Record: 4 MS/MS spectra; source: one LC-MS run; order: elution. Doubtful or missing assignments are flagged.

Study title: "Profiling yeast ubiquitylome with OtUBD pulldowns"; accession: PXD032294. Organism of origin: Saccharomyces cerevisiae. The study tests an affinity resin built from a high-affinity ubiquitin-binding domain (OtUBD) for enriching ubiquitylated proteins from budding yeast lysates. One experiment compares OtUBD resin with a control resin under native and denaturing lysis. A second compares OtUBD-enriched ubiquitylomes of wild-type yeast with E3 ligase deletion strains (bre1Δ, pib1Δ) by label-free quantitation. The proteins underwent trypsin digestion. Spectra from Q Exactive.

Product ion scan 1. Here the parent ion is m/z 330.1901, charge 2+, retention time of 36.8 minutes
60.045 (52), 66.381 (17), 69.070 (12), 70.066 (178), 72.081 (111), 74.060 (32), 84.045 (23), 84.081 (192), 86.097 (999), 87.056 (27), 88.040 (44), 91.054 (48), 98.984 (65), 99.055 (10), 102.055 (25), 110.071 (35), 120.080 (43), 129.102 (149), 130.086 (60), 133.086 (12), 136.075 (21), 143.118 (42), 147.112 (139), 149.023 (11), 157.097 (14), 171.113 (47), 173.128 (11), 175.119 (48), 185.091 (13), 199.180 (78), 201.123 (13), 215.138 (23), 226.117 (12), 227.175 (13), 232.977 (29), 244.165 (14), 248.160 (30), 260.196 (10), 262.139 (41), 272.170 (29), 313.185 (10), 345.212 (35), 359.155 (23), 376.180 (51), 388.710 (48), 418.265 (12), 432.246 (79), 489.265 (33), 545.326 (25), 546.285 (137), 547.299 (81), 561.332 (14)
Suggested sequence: IGAAAEK
ID confidence: 60%
Labelled peaks:
60.045 52 none
66.381 17 none
69.070 12 none
70.066 178 none
72.081 111 none
74.060 32 none
84.045 23 Imm-E-H2O
84.081 192 Imm-K-NH3
86.097 999 Imm-L/I
87.056 27 none
88.040 44 none
91.054 48 none
98.984 65 none
99.055 10 none
102.055 25 Imm-E
110.071 35 none
120.080 43 none
129.102 149 y1-H2O
130.086 60 y1-NH3
133.086 12 none
136.075 21 none
143.118 42 a2
147.112 139 y1
149.023 11 none
157.097 14 none
171.113 47 b2
173.128 11 none
175.119 48 none
185.091 13 none
199.180 78 none
201.123 13 none
215.138 23 none
226.117 12 none
227.175 13 none
232.977 29 none
244.165 14 none
248.160 30 none
260.196 10 none
262.139 41 none
272.170 29 none
313.185 10 b4
345.212 35 none
359.155 23 none
376.180 51 none
388.710 48 none
418.265 12 none
432.246 79 none
489.265 33 y5
545.326 25 none
546.285 137 y6
547.299 81 none
561.332 14 none

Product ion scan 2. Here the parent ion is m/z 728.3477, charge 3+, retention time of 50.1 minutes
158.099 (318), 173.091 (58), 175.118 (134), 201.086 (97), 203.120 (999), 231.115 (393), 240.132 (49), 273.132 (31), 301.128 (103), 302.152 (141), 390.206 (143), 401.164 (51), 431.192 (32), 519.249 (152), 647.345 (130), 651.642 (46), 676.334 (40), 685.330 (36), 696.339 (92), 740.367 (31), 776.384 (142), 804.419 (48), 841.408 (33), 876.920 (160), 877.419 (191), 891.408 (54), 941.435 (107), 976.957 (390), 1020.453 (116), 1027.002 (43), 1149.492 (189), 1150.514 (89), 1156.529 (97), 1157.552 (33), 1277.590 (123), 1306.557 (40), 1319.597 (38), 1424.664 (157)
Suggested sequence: no peptide assigned

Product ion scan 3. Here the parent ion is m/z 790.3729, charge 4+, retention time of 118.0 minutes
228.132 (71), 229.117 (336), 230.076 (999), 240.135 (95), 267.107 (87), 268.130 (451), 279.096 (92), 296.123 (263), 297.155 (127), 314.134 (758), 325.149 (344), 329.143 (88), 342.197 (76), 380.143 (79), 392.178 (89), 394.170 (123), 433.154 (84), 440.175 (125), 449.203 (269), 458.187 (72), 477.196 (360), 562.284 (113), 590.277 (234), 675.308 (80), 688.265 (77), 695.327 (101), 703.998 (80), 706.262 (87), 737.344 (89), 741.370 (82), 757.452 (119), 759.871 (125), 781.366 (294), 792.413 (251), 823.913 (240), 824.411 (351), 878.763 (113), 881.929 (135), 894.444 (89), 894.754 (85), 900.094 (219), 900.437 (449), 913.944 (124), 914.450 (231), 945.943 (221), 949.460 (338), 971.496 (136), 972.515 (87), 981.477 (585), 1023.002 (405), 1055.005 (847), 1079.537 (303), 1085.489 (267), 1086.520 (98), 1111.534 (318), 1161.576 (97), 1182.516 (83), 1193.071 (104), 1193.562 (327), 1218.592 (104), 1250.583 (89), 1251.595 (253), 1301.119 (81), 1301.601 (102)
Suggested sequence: no confident match

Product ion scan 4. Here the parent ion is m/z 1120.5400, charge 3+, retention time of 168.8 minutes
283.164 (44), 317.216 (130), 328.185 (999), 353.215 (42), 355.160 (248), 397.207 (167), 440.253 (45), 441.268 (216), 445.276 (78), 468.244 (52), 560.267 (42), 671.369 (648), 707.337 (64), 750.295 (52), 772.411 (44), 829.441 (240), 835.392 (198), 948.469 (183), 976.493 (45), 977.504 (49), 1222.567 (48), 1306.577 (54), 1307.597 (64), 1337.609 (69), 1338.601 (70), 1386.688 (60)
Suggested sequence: no peptide assigned